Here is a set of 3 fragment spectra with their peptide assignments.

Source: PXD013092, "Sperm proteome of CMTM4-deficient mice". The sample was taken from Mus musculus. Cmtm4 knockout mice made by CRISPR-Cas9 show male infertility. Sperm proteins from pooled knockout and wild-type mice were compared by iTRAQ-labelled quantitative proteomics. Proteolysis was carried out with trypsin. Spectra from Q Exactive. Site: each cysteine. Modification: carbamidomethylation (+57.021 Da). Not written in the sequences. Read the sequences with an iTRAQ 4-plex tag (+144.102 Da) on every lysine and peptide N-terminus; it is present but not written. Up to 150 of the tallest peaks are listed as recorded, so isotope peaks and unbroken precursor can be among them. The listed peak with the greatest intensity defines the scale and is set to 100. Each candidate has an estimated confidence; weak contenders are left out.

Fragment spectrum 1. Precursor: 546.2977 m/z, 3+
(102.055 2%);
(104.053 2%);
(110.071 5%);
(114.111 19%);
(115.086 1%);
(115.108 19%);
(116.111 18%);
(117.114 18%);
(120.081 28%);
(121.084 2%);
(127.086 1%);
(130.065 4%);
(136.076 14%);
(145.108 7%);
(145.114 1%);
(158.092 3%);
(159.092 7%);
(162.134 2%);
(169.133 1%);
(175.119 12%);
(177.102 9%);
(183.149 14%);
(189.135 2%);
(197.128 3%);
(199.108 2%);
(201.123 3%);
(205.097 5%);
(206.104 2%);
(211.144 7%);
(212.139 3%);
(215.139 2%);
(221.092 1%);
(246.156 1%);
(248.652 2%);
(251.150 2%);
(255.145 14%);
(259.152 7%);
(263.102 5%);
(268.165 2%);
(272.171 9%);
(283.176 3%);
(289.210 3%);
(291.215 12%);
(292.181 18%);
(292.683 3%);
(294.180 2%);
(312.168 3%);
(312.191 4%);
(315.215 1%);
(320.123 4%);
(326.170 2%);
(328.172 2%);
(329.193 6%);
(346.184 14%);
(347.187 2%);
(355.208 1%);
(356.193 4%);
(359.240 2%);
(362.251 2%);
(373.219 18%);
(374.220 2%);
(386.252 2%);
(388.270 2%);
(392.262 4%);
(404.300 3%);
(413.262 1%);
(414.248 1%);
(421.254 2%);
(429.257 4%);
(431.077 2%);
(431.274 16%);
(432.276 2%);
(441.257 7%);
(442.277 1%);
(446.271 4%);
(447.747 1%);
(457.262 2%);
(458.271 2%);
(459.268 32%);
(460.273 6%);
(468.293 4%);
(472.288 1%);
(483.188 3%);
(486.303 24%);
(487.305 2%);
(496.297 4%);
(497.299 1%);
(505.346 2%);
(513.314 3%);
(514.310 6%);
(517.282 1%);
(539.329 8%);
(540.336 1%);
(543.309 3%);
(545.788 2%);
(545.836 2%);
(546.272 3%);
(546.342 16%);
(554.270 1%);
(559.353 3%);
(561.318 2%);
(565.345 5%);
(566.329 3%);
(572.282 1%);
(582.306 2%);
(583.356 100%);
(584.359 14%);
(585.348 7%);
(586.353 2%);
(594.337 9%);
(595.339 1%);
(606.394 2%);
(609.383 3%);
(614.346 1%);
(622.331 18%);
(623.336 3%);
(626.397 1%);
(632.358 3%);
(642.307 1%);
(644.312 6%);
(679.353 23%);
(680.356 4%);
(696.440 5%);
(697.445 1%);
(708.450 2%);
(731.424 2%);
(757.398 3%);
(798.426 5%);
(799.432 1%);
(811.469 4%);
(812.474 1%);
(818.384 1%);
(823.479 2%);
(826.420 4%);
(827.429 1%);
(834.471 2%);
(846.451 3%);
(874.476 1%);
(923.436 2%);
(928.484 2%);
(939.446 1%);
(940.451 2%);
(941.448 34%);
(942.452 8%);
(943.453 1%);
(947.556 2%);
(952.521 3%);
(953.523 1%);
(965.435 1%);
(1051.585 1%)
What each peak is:
m/z 175.119: y1 +R
m/z 272.171: y2 +P
m/z 373.219: y3 +T
m/z 486.303: y4 +L
m/z 583.356: y5 +P
m/z 292.181: y5^2
m/z 696.440: y6 +I
m/z 811.469: y7 +D
m/z 259.152: b1 +N
m/z 346.184: b2 +S
m/z 459.268: b3 +L
m/z 622.331: b4 +Y
m/z 679.353: b5 +G
m/z 826.420: b6 +F
m/z 941.448: b7 +D
m/z 158.092: y1-NH3
m/z 255.145: y2-NH3
m/z 355.208: y3-H2O
m/z 356.193: y3-NH3
m/z 468.293: y4-H2O
m/z 565.345: y5-H2O
m/z 566.329: y5-NH3
m/z 283.176: y5-H2O^2
m/z 328.172: b2-H2O
m/z 441.257: b3-H2O
m/z 923.436: b7-H2O
m/z 431.274: a3
m/z 594.337: a4
m/z 798.426: a6
m/z 177.102: internal GF-CO
m/z 183.149: internal IP-CO
m/z 197.128: internal LT-H2O
m/z 199.108: internal TP
m/z 201.123: internal SL
m/z 205.097: internal GF
m/z 211.144: internal IP
m/z 215.139: internal LT
m/z 221.092: internal YG
m/z 263.102: internal FD
m/z 294.180: internal PLT-H2O
m/z 312.191: internal PLT
m/z 320.123: internal GFD
m/z 326.170: internal DIP
m/z 483.188: internal YGFD
m/z 120.081: immonium F
m/z 136.076: immonium Y
m/z 145.108: intact tag
m/z 114.111: reporter
m/z 115.108: reporter
m/z 116.111: reporter
m/z 117.114: reporter
m/z 121.084: immonium F iso1
m/z 292.683: y5^2 iso1
m/z 347.187: b2 iso1
m/z 374.220: y3 iso1
m/z 432.276: a3 iso1
m/z 460.273: b3 iso1
m/z 487.305: y4 iso1
m/z 584.359: y5 iso1
m/z 595.339: a4 iso1
m/z 623.336: b4 iso1
m/z 680.356: b5 iso1
m/z 697.445: y6 iso1
m/z 799.432: a6 iso1
m/z 812.474: y7 iso1
m/z 827.429: b6 iso1
m/z 942.452: b7 iso1
m/z 943.453: b7 iso2
Possible peptides:
1) NSLYGFDIPLTPR (confidence 99%)
Calculated monoisotopic mass: 1635.8742 Da
Bonds covered: 12 of 12

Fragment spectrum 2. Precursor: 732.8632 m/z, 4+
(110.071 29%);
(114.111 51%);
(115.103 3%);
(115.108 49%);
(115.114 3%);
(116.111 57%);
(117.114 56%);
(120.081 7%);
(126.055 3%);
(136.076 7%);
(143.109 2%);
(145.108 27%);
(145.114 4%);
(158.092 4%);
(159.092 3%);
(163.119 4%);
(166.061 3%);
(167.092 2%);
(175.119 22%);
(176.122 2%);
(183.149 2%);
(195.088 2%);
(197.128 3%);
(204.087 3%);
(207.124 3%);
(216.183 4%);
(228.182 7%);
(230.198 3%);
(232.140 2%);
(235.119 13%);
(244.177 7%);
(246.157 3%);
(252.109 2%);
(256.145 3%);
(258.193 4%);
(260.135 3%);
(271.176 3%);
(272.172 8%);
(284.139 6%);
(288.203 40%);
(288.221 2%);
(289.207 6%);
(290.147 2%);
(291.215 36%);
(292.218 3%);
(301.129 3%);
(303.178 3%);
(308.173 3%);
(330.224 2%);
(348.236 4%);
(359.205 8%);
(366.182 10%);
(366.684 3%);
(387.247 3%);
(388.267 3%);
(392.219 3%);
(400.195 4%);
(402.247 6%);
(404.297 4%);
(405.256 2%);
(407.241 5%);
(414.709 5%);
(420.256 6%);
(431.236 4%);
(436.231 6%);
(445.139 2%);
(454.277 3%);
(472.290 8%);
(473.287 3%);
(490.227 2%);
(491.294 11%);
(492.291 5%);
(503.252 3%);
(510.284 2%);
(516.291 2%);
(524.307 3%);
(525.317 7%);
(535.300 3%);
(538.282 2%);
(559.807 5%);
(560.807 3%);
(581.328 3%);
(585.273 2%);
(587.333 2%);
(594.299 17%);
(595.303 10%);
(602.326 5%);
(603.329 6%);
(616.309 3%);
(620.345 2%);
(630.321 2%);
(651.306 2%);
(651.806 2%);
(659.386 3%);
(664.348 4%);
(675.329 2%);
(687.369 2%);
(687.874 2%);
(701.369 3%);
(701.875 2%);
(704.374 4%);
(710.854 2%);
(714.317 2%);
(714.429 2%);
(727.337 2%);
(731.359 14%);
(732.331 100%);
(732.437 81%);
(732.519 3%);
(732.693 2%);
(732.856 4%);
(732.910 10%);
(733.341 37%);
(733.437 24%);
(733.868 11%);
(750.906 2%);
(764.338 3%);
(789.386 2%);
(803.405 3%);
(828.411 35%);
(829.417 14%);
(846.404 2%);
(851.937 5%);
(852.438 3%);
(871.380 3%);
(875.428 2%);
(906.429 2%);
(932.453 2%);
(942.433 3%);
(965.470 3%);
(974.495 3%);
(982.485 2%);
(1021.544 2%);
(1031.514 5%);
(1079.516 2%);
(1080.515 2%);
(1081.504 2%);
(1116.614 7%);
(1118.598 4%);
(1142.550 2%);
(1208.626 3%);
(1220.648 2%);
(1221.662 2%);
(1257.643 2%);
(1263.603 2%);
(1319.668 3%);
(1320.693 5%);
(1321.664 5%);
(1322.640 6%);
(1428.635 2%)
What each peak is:
m/z 175.119: y1 +R
m/z 232.140: y2 +G
m/z 303.178: y3 +A
m/z 431.236: y4 +Q
m/z 594.299: y5 +Y
m/z 366.182: y6^2 +H
m/z 828.411: y7 +P
m/z 414.709: y7^2
m/z 965.470: y8 +H
m/z 1079.516: y9 +N
m/z 1428.635: y12 +SDF
m/z 244.177: b1 +V
m/z 407.241: b2 +Y
m/z 538.282: b3 +M
m/z 789.386: b6 +GHG
m/z 846.404: b7 +G
m/z 1118.598: b8 +K
m/z 559.807: b8^2
m/z 701.369: b10^2 +PW
m/z 750.906: b11^2 +V
m/z 851.937: b13^2 +SD
m/z 982.485: b15^2 +FN
m/z 158.092: y1-NH3
m/z 216.183: a1
m/z 510.284: a3
m/z 252.109: internal GHG
m/z 387.247: internal GGK
m/z 524.307: internal HGGK
m/z 732.331: internal PWVSDF
m/z 110.071: immonium H
m/z 120.081: immonium F
m/z 136.076: immonium Y
m/z 159.092: immonium W
m/z 145.108: intact tag
m/z 114.111: reporter
m/z 115.103: reporter
m/z 115.108: reporter
m/z 115.114: reporter
m/z 116.111: reporter
m/z 117.114: reporter
m/z 176.122: y1 iso1
m/z 366.684: y6^2 iso1
m/z 595.303: y5 iso1
m/z 701.875: b10^2 iso1
m/z 829.417: y7 iso1
m/z 852.438: b13^2 iso1
m/z 1080.515: y9 iso1
Possible peptides:
1) VYMGHGGKPWVSDFNHPHYQAGR (confidence 99%)
Calculated monoisotopic mass: 2927.4282 Da
Bonds covered: 18 of 22

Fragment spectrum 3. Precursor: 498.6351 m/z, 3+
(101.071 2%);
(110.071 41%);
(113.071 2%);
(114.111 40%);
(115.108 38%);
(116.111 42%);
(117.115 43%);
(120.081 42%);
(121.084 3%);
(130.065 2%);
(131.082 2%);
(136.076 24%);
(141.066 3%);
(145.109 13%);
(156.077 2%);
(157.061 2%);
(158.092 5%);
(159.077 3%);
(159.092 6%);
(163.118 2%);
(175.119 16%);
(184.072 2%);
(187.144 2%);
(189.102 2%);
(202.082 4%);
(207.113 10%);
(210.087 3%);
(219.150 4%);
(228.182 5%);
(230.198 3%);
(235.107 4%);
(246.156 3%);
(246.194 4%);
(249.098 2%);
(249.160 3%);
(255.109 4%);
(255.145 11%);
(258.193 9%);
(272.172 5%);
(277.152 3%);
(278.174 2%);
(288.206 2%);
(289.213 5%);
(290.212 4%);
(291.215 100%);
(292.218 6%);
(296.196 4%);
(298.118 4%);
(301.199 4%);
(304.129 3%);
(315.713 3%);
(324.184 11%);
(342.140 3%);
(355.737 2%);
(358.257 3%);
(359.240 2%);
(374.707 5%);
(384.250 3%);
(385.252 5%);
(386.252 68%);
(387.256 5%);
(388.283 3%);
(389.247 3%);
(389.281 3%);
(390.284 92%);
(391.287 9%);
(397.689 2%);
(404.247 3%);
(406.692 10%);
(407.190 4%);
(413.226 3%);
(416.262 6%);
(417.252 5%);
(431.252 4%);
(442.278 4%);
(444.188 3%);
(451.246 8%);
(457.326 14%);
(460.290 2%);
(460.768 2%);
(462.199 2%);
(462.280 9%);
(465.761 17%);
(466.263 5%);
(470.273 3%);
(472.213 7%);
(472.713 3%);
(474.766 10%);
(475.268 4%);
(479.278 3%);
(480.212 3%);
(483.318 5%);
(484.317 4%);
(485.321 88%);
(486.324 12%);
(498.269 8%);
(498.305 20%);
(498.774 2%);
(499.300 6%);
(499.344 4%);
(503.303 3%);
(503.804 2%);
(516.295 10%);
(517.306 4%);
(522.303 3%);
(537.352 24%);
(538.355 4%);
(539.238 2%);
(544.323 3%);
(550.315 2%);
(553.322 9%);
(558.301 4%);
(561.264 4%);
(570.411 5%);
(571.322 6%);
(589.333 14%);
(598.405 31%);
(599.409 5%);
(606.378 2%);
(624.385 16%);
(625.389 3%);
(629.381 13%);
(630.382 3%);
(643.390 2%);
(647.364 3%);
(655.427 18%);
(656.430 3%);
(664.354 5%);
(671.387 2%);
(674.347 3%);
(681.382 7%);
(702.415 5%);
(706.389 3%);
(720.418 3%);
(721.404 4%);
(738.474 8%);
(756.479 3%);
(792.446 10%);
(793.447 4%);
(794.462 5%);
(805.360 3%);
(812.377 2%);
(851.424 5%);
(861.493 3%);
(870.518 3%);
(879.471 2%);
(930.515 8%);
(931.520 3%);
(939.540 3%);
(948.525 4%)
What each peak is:
m/z 291.215: y1 +K
m/z 390.284: y2 +V
m/z 537.352: y3 +F
m/z 624.385: y4 +S
m/z 258.193: b1 +L
m/z 386.252: b2 +Q
m/z 485.321: b3 +V
m/z 598.405: b4 +L
m/z 655.427: b5 +G
m/z 756.479: b6 +T
m/z 870.518: b7 +N
m/z 606.378: y4-H2O
m/z 720.418: y5-H2O
m/z 721.404: y5-NH3
m/z 879.471: y7-NH3
m/z 939.540: b8-H2O
m/z 230.198: a1
m/z 358.257: a2
m/z 457.326: a3
m/z 570.411: a4
m/z 131.082: internal GT-CO
m/z 141.066: internal GT-H2O
m/z 159.077: internal GT
m/z 184.072: internal NS-H2O
m/z 202.082: internal NS
m/z 207.113: internal SF-CO
m/z 235.107: internal SF
m/z 101.071: immonium Q
m/z 120.081: immonium F
m/z 145.109: intact tag
m/z 114.111: reporter
m/z 115.108: reporter
m/z 116.111: reporter
m/z 117.115: reporter
m/z 121.084: immonium F iso1
m/z 292.218: y1 iso1
m/z 387.256: b2 iso1
m/z 391.287: y2 iso1
m/z 486.324: b3 iso1
m/z 538.355: y3 iso1
m/z 599.409: b4 iso1
m/z 625.389: y4 iso1
m/z 656.430: b5 iso1
Possible peptides:
1) LQVLGTNSFVK (confidence 99%)
Calculated monoisotopic mass: 1492.8857 Da
Bonds covered: 10 of 10